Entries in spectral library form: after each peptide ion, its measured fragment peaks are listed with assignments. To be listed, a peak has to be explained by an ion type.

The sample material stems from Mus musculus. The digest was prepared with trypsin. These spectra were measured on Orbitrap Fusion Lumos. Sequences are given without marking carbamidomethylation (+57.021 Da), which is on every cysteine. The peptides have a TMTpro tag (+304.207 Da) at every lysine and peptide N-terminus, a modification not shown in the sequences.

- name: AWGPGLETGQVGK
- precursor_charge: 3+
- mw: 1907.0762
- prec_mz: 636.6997
305.214  23 "tag ion", 376.251  20 "b1", 451.320  41 "y1", 508.341  100 "y2", 562.331  12 "b2"
607.410  15 "y3", 619.352  26 "b3", 745.432  10 "a5", 773.426  39 "b5", 858.515  6 "a6"
886.511  10 "b6", 1015.557  9 "b7", 1173.611  21 "b9"
END
Est. probability: 0.99